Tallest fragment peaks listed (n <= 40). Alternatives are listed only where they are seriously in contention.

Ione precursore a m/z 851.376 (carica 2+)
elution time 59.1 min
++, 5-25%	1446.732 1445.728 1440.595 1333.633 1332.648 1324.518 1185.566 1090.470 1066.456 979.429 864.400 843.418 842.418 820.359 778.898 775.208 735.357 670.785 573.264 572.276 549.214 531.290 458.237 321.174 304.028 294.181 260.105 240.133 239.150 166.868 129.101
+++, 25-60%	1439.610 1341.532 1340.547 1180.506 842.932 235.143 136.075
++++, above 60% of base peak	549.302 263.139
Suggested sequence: YVVC[Carbamidomethyl]NSDEGEPGTFK 99%
PTMs: carbamidomethylation on C4; Calculated monoisotopic mass: 1700.7352 Da; Share of listed intensity explained: 61%; Backbone bonds with an ion: 9 of 14
Interpreted peaks: 129.101 [y1-H2O], 136.075 [immonium Y], 235.143 [a2], 260.105 [internal VC[Carbamidomethyl]], 263.139 [b2], 294.181 [y2], 531.290 [y5-H2O], 549.302 [y5], 670.785 [y12++], 735.357 [y7], 864.400 [y8], 979.429 [y9], 1066.456 [y10], 1180.506 [y11], 1340.547 [y12], 1439.610 [y13]

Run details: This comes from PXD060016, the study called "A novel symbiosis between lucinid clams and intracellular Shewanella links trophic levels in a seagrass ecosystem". Metaproteomic study of gill tissue from the lucinid clam Loripes orbiculatus collected in intertidal seagrass meadows at two sites, characterising the sulfur-oxidizing symbiont and a novel intracellular Shewanella symbiont. Twenty specimens (10 per site) were analysed. Recorded for this sample: organism: Loripes orbiculatus with symbionts (Candidatus Thiodiazotropha taylori, Shewanella sp.); material: gill tissue; setting: intertidal seagrass sediment. The protease used was trypsin. Spectra from Q Exactive HF, fragmentation method HCD.